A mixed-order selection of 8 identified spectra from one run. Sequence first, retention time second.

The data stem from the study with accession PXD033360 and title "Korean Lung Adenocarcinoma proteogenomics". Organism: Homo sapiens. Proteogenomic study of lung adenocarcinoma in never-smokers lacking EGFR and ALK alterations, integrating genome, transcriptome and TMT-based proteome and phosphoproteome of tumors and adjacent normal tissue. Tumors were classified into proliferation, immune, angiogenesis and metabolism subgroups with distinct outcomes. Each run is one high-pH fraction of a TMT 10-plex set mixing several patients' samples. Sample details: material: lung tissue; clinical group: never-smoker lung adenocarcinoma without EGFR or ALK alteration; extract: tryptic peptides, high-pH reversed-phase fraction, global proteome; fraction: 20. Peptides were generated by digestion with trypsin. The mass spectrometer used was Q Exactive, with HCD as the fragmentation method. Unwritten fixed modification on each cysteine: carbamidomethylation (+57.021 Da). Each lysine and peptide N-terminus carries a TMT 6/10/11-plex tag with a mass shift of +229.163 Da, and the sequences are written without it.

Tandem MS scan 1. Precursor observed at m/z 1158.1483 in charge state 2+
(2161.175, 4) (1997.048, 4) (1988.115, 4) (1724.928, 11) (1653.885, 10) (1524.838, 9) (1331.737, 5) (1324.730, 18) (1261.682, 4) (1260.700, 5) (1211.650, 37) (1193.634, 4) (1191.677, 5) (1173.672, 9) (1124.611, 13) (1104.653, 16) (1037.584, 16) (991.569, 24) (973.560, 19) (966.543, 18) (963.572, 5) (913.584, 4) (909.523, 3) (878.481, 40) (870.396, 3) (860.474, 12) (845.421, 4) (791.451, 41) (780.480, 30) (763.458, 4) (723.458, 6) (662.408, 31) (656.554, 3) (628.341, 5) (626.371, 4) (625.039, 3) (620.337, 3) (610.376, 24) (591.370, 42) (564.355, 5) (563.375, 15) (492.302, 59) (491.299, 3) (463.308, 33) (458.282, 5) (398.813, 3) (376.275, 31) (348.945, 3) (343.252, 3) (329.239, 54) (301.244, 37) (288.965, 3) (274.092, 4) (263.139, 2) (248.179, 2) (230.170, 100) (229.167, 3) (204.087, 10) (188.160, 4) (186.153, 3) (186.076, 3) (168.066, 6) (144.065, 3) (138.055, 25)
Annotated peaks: 376.275 [y1 +K] | 463.308 [y2 +S] | 610.376 [y3 +F] | 723.458 [y4 +L] | 780.480 [y5 +G] | 909.523 [y6 +E] | 966.543 [y7 +G] | 1037.584 [y8 +A] | 1124.611 [y9 +S] | 1211.650 [y10 +S] | 1324.730 [y11 +I] | 1524.838 [y13 +SL] | 1653.885 [y14 +E] | 1724.928 [y15 +A] | 329.239 [b1 +V] | 492.302 [b2 +Y] | 591.370 [b3 +V] | 662.408 [b4 +A] | 791.451 [b5 +E] | 878.481 [b6 +S] | 991.569 [b7 +L] | 1104.653 [b8 +I] | 1191.677 [b9 +S] | 763.458 [y5-17] | 1193.634 [y10-18] | 860.474 [b6-18] | 973.560 [b7-18] | 1173.672 [b9-18] | 1260.700 [b10-18] | 1331.737 [b11-18] | 301.244 [a1] | 563.375 [a3] | 963.572 [a7] | 263.139 [YV internal] | 230.170 [whole tag]
Candidates, best first:
1. VYVAESLISSAGEGLFSK | 99%
RT (min): 177.7

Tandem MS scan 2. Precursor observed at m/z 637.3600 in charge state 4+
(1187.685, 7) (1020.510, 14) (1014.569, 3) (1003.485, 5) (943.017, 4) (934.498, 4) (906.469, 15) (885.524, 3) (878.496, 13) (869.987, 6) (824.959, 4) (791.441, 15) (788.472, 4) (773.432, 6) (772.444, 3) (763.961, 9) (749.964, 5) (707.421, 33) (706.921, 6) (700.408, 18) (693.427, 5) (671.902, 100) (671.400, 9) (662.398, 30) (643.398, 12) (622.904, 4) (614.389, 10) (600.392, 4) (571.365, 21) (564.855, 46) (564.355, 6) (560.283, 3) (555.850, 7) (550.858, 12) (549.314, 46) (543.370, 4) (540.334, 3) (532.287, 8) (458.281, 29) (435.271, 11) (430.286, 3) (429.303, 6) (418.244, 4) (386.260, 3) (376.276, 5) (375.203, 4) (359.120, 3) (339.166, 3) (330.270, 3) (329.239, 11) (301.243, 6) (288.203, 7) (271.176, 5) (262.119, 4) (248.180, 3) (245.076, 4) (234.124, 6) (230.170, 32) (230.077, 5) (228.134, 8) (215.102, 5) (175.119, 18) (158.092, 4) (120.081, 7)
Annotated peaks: 175.119 [y1 +R] | 288.203 [y2 +L] | 435.271 [y3 +F] | 549.314 [y4 +N] | 662.398 [y5 +I] | 791.441 [y6 +E] | 906.469 [y7 +D] | 1020.510 [y8 +N] | 329.239 [b1 +V] | 458.281 [b2 +E] | 571.365 [b3 +L] | 700.408 [b4 +E] | 564.855 [b6^2 +AK] | 614.389 [b7^2 +V] | 671.902 [b8^2 +D] | 707.421 [b9^2 +A] | 763.961 [b10^2 +L] | 878.496 [b12^2 +ND] | 943.017 [b13^2 +E] | 158.092 [y1-17] | 271.176 [y2-17] | 418.244 [y3-17] | 532.287 [y4-17] | 773.432 [y6-18] | 1003.485 [y8-17] | 555.850 [b6-18^2] | 869.987 [b12-17^2] | 934.498 [b13-17^2] | 301.243 [a1] | 430.286 [a2] | 543.370 [a3] | 215.102 [VD internal] | 228.134 [LN internal] | 230.077 [ND internal] | 234.124 [NF-28 internal] | 245.076 [DE internal] | 262.119 [NF internal] | 359.120 [NDE internal] | 375.203 [INF internal] | 429.303 [AK internal] | 643.398 [AKVD internal] | 120.081 [Imm-F] | 230.170 [whole tag]
Candidates, best first:
1. VELEAKVDALNDEINFLR | 99%
RT (min): 172.1

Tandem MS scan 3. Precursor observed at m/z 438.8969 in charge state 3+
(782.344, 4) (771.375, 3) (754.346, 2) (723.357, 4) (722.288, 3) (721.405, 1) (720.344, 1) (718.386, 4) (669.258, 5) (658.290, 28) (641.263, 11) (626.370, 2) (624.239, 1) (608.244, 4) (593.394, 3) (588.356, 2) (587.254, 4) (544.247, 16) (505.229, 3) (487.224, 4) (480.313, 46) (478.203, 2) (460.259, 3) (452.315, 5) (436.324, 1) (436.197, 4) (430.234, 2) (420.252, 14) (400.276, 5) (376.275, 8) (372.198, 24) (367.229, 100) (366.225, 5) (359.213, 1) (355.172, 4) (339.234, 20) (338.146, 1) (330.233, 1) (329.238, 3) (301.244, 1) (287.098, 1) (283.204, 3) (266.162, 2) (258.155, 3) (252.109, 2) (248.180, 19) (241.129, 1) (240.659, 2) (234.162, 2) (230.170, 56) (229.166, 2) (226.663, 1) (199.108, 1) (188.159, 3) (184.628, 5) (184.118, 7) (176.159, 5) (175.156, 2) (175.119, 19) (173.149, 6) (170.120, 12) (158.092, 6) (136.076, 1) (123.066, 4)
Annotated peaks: 175.119 [y1 +R] | 436.197 [y3 +NM(ox)] | 608.244 [y5 +GD] | 722.288 [y6 +N] | 367.229 [b1 +H] | 184.118 [b1^2] | 480.313 [b2 +L] | 240.659 [b2^2] | 593.394 [b3 +L] | 158.092 [y1-17] | 258.155 [y2-64] | 372.198 [y3-64] | 487.224 [y4-64] | 544.247 [y5-64] | 658.290 [y6-64] | 771.375 [y7-64] | 339.234 [a1] | 452.315 [a2] | 287.098 [NGD internal] | 230.170 [whole tag]
Candidates, best first:
1. HLLNGDNM(ox)R | 98%
RT (min): 79.4

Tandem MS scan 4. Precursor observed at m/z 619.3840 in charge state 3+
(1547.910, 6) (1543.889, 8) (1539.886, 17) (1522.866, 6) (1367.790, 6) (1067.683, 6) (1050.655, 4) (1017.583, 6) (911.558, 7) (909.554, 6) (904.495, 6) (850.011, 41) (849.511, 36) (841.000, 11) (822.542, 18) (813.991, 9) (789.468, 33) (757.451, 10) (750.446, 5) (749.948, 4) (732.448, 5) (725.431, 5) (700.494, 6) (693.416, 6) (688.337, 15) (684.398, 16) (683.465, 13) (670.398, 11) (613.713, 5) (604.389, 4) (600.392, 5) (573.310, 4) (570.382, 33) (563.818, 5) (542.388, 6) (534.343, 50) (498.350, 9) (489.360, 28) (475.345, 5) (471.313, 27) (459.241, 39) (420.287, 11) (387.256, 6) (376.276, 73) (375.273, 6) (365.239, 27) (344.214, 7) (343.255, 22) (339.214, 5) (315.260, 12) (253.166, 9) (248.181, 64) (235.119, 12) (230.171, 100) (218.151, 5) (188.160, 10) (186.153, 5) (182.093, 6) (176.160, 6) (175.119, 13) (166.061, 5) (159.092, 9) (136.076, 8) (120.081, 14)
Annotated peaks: 376.276 [y1 +K] | 489.360 [y2 +I] | 732.448 [y4 +NE] | 789.468 [y5 +G] | 904.495 [y6 +D] | 1017.583 [y7 +L] | 693.416 [y10^2 +VLR] | 757.451 [y11^2 +Q] | 343.255 [b1 +L] | 471.313 [b2 +Q] | 570.382 [b3 +V] | 683.465 [b4 +L] | 420.287 [b5^2 +R] | 1067.683 [b7 +LD] | 534.343 [b7^2] | 1367.790 [b10 +GNE] | 684.398 [b10^2] | 600.392 [y3-18] | 822.542 [b5-17] | 1050.655 [b7-17] | 315.260 [a1] | 542.388 [a3] | 613.713 [precursor-17^3] | 230.171 [whole tag]
Candidates, best first:
1. LQVLRLDGNEIK | 99%
RT (min): 147.5

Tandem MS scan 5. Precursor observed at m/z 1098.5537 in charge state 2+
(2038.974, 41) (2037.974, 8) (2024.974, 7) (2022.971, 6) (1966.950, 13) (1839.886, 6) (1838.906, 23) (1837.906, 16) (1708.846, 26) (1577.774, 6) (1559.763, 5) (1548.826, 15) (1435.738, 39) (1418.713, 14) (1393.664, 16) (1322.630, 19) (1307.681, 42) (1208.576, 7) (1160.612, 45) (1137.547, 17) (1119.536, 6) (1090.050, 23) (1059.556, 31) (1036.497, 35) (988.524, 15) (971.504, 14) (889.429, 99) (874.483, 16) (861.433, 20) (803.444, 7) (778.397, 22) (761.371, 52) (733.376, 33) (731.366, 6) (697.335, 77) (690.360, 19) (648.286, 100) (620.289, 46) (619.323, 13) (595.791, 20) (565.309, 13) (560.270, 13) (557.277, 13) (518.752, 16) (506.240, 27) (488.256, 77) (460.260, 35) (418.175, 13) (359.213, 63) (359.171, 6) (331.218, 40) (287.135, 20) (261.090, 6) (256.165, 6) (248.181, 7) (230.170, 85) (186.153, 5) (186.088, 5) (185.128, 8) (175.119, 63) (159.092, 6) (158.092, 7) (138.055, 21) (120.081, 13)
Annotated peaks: 175.119 [y1 +R] | 506.240 [y4 +AME] | 619.323 [y5 +L] | 690.360 [y6 +A] | 803.444 [y7 +L] | 874.483 [y8 +A] | 988.524 [y9 +N] | 1059.556 [y10 +A] | 1160.612 [y11 +T] | 1307.681 [y12 +F] | 1435.738 [y13 +Q] | 1548.826 [y14 +L] | 1708.846 [y15 +C] | 1837.906 [y16 +E] | 359.213 [b1 +E] | 488.256 [b2 +E] | 648.286 [b3 +C] | 761.371 [b4 +L] | 889.429 [b5 +Q] | 1036.497 [b6 +F] | 1137.547 [b7 +T] | 1208.576 [b8 +A] | 1322.630 [b9 +N] | 1393.664 [b10 +A] | 1577.774 [b12 +LA] | 158.092 [y1-17] | 287.135 [y2-17] | 418.175 [y3-17] | 971.504 [y9-17] | 1418.713 [y13-17] | 1119.536 [b7-18] | 1559.763 [b12-18] | 331.218 [a1] | 460.260 [a2] | 620.289 [a3] | 733.376 [a4] | 861.433 [a5] | 1090.050 [precursor-17^2] | 185.128 [AL internal] | 186.088 [AN internal] | 256.165 [ALA internal] | 261.090 [ME internal] | 120.081 [Imm-F] | 230.170 [whole tag] | 1838.906 [y16 13C]
Candidates, best first:
1. EECLQFTANALALAMER | 99%
RT (min): 173.6

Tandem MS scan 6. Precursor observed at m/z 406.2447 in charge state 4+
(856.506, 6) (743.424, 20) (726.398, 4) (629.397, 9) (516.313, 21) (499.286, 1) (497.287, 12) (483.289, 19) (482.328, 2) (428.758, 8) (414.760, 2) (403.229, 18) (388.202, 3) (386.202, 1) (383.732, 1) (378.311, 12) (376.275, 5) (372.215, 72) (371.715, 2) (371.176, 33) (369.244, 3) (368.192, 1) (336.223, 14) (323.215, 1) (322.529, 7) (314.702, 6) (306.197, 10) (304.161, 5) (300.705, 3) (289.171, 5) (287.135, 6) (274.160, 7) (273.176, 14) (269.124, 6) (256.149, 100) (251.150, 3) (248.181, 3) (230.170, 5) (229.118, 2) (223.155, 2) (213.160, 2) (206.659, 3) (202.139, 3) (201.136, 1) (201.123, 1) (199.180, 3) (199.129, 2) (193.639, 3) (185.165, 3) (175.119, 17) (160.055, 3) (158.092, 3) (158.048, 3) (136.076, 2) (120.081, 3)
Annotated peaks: 175.119 [y1 +R] | 304.161 [y2 +E] | 403.229 [y3 +V] | 516.313 [y4 +L] | 629.397 [y5 +L] | 383.732 [y6^2 +H] | 193.639 [b1^2 +R] | 314.702 [b3^2 +IE] | 743.424 [b4 +D] | 372.215 [b4^2] | 856.506 [b5 +I] | 428.758 [b5^2] | 497.287 [b6^2 +H] | 483.289 [b10^3] | 158.092 [y1-17] | 287.135 [y2-17] | 386.202 [y3-17] | 499.286 [y4-17] | 306.197 [y5-18^2] | 482.328 [b2-17] | 726.398 [b4-17] | 185.165 [LV-28 internal] | 201.123 [DI-28 internal] | 213.160 [LV internal] | 223.155 [IH-28 internal] | 229.118 [DI internal] | 251.150 [IH internal] | 230.170 [whole tag]
Candidates, best first:
1. RIEDIHLLVER | 99%
RT (min): 129.2

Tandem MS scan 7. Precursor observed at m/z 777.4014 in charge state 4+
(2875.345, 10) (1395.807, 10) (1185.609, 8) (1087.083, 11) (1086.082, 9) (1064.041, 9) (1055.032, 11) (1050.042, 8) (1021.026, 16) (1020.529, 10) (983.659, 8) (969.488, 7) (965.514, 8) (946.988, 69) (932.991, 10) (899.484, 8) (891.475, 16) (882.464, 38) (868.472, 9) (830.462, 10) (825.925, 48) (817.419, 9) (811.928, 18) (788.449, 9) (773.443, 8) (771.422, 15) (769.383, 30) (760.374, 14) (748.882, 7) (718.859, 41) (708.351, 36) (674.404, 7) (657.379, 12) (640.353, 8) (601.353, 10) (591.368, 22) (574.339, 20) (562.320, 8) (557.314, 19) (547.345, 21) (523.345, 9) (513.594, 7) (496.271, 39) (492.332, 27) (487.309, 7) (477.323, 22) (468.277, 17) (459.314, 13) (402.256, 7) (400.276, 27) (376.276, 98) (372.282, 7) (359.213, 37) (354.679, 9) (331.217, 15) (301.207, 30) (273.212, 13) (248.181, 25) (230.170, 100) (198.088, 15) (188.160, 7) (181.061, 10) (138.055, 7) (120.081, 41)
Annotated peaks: 376.276 [y1 +K] | 477.323 [y2 +T] | 591.368 [y3 +N] | 1021.026 [y15^2] | 359.213 [b1 +E] | 496.271 [b2 +H] | 708.351 [b4 +PD] | 354.679 [b4^2] | 718.859 [b10^2] | 769.383 [b11^2 +T] | 825.925 [b12^2 +I] | 882.464 [b13^2 +L] | 946.988 [b14^2 +E] | 1020.529 [b15^2 +F] | 1064.041 [b16^2 +S] | 459.314 [y2-18] | 574.339 [y3-17] | 674.404 [y4-64] | 788.449 [y5-64] | 760.374 [b11-18^2] | 817.419 [b12-17^2] | 1055.032 [b16-18^2] | 331.217 [a1] | 468.277 [a2] | 120.081 [Imm-F] | 230.170 [whole tag]
Candidates, best first:
1. EHPDAWTRVDTILEFSQNM(ox)NTK | 90%
RT (min): 145.8

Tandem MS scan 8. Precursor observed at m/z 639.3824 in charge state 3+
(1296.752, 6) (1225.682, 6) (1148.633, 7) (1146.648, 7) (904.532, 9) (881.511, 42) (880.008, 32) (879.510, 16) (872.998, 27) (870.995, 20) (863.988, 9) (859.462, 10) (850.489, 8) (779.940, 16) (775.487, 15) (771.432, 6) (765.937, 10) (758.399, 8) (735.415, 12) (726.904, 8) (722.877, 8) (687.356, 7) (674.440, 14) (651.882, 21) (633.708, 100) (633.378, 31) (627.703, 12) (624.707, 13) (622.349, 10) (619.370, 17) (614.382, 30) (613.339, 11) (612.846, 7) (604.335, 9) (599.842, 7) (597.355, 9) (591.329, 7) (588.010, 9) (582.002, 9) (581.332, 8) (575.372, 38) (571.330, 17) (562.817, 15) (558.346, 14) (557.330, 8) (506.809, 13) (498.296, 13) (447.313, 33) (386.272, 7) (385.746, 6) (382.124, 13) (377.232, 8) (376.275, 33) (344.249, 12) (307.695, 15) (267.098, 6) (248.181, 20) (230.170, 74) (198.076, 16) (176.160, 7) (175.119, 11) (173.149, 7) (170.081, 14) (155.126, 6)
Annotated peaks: 376.275 [y1 +K] | 447.313 [y2 +A] | 575.372 [y3 +Q] | 674.440 [y4 +V] | 775.487 [y5 +T] | 904.532 [y6 +E] | 1146.648 [y8 +LE] | 651.882 [y9^2 +R] | 765.937 [y11^2 +LD] | 386.272 [b1 +R] | 614.382 [b3 +LD] | 307.695 [b3^2] | 385.746 [b4^2 +R] | 506.809 [b6^2 +LE] | 571.330 [b7^2 +E] | 735.415 [b10^2 +TVQ] | 558.346 [y3-17] | 597.355 [b3-17] | 377.232 [b4-17^2] | 498.296 [b6-17^2] | 562.817 [b7-17^2] | 1225.682 [b8-17] | 612.846 [b8-18^2] | 613.339 [b8-17^2] | 726.904 [b10-17^2] | 633.378 [precursor-18^3] | 633.708 [precursor-17^3] | 230.170 [whole tag]
Candidates, best first:
1. RLDRLEETVQAK | 99%
RT (min): 114.2